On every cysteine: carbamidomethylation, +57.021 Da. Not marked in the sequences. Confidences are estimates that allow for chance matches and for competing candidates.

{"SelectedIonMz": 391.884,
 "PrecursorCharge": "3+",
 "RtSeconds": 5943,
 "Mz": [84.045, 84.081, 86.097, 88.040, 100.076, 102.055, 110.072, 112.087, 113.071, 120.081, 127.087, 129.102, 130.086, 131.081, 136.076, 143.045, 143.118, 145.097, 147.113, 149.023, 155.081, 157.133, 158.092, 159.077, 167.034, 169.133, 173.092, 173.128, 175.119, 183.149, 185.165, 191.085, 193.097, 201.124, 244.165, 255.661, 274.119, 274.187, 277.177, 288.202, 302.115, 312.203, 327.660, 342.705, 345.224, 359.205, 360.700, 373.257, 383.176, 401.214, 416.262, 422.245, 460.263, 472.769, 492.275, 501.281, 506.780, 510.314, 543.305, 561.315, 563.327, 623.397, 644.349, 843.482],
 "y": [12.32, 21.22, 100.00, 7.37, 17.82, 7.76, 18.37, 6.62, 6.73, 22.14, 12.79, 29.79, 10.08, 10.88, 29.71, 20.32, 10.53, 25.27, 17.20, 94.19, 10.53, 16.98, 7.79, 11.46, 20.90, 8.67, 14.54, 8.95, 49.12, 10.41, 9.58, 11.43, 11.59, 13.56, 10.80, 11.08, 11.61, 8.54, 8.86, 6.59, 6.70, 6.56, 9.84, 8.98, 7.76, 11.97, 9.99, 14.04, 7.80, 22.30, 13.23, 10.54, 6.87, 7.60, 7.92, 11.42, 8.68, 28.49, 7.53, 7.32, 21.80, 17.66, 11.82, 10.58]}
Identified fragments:
| m/z | ion |
|---|---|
| 175.119 | y1 |
| 274.187 | y2 |
| 373.257 | y3 |
| 510.314 | y4 |
| 255.661 | y4^2 |
| 623.397 | y5 |
| 312.203 | y5^2 |
| 843.482 | y7 |
| 422.245 | y7^2 |
| 472.769 | y8^2 |
| 501.281 | y9^2 |
| 173.092 | b2 |
| 158.092 | y1-NH3 |
| 492.275 | y9-H2O^2 |
| 155.081 | b2-H2O |
| 145.097 | a2 |
| 86.097 | L/I immonium |
| 110.072 | H immonium |
| 112.087 | R-NH3 immonium |
| 136.076 | Y immonium |
Leading candidate: ATGTGYLHVVR
How sure: 99%
PTMs: none; Chemical formula: C52H84N16O15; Calculated monoisotopic mass: 1172.6302 Da; Share of listed intensity explained: 39%; Cleavages seen: 8 of 10; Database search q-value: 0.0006; Precursor neutral mass: 1172.630 Da

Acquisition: Recorded for this sample: organism: Synechococcus; treatment: cyanophage infection. The protease here was trypsin. For these measurements the instrument was Q Exactive and fragmentation was done by HCD.